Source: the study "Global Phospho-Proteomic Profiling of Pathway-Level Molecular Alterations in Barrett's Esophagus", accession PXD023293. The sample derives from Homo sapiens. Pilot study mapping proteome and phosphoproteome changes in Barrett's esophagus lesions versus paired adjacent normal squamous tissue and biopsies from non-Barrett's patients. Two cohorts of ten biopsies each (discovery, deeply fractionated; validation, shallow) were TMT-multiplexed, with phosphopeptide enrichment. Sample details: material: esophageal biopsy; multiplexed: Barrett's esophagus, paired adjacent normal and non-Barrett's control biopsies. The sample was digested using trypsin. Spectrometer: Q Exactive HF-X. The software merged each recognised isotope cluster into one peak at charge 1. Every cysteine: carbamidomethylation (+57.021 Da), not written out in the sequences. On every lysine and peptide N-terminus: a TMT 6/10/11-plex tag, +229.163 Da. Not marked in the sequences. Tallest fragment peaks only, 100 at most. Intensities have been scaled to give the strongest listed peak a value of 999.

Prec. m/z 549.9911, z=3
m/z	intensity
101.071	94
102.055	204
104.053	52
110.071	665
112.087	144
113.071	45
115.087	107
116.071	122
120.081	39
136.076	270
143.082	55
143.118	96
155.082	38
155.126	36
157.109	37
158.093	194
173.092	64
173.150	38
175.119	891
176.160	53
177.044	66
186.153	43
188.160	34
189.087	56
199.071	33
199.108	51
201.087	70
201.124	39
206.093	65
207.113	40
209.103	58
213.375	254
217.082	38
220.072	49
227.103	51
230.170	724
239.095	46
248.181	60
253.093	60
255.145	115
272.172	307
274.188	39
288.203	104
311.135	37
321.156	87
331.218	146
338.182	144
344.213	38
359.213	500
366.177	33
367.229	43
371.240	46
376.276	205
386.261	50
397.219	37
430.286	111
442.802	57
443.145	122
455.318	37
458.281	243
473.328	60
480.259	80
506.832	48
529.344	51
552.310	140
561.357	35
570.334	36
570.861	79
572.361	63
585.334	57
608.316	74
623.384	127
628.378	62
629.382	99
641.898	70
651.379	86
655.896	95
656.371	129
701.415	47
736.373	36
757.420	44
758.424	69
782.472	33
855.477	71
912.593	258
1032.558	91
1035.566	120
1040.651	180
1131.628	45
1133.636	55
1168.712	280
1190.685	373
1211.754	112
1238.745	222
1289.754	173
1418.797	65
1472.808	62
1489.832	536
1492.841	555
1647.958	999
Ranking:
* EVPKQQAAYR | almost certain
Formula: C68[13C]8H124N18[15N]2O20
Error: +0.3 ppm
Explained intensity: 48%
Bond coverage: 7 of 9
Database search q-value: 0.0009
From protein: Protein RCC2 (RCC2, Q9P258)
Location: 121-130
Stretches of unproven order: P3-K4
Peak assignments:
- 1647.958: prec
- 175.119: y1
- 230.170: whole tag
- 359.213: b1
- 1190.685: y8
- 1168.712: b6
- 136.076: immonium Y
- 912.593: b4
- 458.281: b2
- 102.055: immonium E
- 158.093: y1-17
- 1040.651: b5
- 1289.754: y9
- 331.218: a1
- 338.182: y2
- 112.087: immonium R-17
- 430.286: a2
- 655.896: b8^2+
- 101.071: immonium Q
- 321.156: y2-17
- 480.259: y4
- 608.316: y5
- 157.109: y1-18
- 736.373: y6
- 782.472: int(PKQQA)